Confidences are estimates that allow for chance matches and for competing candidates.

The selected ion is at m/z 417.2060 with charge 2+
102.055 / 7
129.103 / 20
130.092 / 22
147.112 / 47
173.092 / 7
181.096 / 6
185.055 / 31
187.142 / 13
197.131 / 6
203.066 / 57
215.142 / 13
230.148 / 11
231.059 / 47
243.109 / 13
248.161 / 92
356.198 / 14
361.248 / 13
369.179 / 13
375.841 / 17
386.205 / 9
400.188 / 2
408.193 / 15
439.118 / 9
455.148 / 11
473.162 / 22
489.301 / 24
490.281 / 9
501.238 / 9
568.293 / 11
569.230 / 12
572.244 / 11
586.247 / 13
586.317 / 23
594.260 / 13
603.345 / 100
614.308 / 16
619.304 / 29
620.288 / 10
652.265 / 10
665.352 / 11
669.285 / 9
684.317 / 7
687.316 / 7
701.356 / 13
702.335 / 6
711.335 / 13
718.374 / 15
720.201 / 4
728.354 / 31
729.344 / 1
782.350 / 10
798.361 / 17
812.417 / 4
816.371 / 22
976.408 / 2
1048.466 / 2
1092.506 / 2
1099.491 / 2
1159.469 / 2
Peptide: DDNQLTK, 90%
Elemental formula: C33H56N10O15; Theoretical neutral mass: 832.3927 Da; Matched intensity: 57%; Cleavages seen: 6 of 6; Protein: TEP1-F (Q8IT76); Residues: 639-645; Protein's organism: Ornithodoros moubata; Observed mass: 832.397 Da; Order taken from the database: none
Fragment annotation: y1-H2O = 129.103 | y1 = 147.112 | a2 = 203.066 | y2-H2O = 230.148 | b2 = 231.059 | internal NQ = 243.109 | y2 = 248.161 | y3 = 361.248 | precursor-H2O^2 = 408.193 | b4-H2O = 455.148 | b4 = 473.162 | y4 = 489.301 | b5-NH3 = 569.230 | b5 = 586.247 | y5-NH3 = 586.317 | y5 = 603.345 | b6-H2O = 669.285 | y6-NH3 = 701.356 | y6 = 718.374

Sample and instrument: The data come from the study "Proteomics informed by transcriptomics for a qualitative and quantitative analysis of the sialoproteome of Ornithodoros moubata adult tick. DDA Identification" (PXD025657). Sample organism: Ornithodoros moubata. Sample details: material: saliva; time: adult. Proteolysis: trypsin. Instrument = TripleTOF 6600.